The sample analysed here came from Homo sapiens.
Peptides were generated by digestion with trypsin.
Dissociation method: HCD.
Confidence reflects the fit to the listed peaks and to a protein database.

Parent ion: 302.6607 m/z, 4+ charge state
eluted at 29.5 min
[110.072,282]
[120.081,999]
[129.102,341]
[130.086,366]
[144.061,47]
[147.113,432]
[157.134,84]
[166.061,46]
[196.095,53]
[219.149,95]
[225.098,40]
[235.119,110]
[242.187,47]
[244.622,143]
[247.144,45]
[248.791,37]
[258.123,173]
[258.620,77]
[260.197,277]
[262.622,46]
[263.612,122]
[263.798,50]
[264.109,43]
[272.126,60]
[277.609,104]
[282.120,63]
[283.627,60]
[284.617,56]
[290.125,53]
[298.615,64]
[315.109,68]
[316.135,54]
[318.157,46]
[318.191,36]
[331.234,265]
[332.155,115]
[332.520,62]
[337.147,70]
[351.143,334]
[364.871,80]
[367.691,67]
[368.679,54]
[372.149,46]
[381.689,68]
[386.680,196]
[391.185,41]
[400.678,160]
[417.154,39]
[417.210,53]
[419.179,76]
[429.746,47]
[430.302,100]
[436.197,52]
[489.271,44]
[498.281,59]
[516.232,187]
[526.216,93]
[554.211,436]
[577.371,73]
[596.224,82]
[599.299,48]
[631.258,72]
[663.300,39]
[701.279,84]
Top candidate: DPHSGHFVALK
Estimated probability: 99%
Modifications: none; Theoretical neutral mass: 1206.6146 Da; Bonds covered: 8 of 10; Neutral mass: 1206.614 Da
Peak labels:
* 147.11 = y1+
* 260.20 = y2+
* 331.23 = y3+
* 430.30 = y4+
* 577.37 = y5+
* 429.75 = y8++
* 332.52 = y9+++
* 364.87 = y10+++
* 631.26 = b6+
* 316.14 = b6++
* 129.10 = y1-H2O+
* 130.09 = y1-NH3+
* 242.19 = y2-H2O+
* 489.27 = y9-H2O++
* 219.15 = FV-CO internal
* 225.10 = HS internal
* 235.12 = PH internal
* 247.14 = FV internal
* 264.11 = HSG-H2O internal
* 282.12 = HSG internal
* 419.18 = HSGH internal
* 516.23 = PHSGH internal
* 663.30 = PHSGHF internal
* 110.07 = H immonium
* 120.08 = F immonium